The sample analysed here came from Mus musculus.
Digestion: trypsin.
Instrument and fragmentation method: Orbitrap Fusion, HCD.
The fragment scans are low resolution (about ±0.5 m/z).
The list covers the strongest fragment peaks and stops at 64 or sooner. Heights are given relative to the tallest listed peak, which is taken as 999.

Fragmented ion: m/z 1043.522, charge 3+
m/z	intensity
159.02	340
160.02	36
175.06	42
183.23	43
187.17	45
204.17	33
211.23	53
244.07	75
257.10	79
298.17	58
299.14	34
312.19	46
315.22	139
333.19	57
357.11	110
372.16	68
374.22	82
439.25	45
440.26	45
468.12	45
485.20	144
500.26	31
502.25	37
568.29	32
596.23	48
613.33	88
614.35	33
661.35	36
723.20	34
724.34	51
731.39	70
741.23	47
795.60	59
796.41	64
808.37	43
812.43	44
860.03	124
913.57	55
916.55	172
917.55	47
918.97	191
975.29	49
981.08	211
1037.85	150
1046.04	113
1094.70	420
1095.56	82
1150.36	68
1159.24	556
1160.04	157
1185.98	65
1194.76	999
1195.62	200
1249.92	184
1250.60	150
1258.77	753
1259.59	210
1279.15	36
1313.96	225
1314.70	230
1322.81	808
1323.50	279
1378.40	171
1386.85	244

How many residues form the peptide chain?
Number of residues: 26.

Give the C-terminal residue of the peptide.
R = arginine.

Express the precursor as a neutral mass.
From (m/z − 1.00728) × 3 we get 3127.544 Da.

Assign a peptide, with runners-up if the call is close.
LGWQQQAEVQELQERLQQQFQAESAR
Confidence in the match: confident

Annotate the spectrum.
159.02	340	Imm-W
160.02	36	?
175.06	42	y1
183.23	43	?
187.17	45	?
204.17	33	?
211.23	53	?
244.07	75	?
257.10	79	?
298.17	58	?
299.14	34	?
312.19	46	?
315.22	139	y3-18
333.19	57	y3
357.11	110	b3
372.16	68	?
374.22	82	?
439.25	45	?
440.26	45	?
468.12	45	b4-17
485.20	144	b4
500.26	31	?
502.25	37	?
568.29	32	?
596.23	48	b5-17
613.33	88	b5
614.35	33	b5 M+1
661.35	36	y6
723.20	34	?
724.34	51	?
731.39	70	y12^2
741.23	47	b6
795.60	59	?
796.41	64	?
808.37	43	y7
812.43	44	b7
860.03	124	y14^2
913.57	55	?
916.55	172	y15^2
917.55	47	?
918.97	191	y23-18^3
975.29	49	?
981.08	211	y16^2
1037.85	150	parent-18^3
1046.04	113	?
1094.70	420	y18^2
1095.56	82	?
1150.36	68	?
1159.24	556	y19^2
1160.04	157	?
1185.98	65	?
1194.76	999	y20^2
1195.62	200	?
1249.92	184	?
1250.60	150	?
1258.77	753	y21^2
1259.59	210	?
1279.15	36	?
1313.96	225	y22-18^2 or y22-17^2
1314.70	230	?
1322.81	808	y22^2
1323.50	279	?
1378.40	171	?
1386.85	244	y23^2

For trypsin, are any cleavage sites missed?
The count is 1, after R15.

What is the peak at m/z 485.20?
At m/z 485.20: b4, corresponding to the first 4 residues (LGWQ), charge 1+.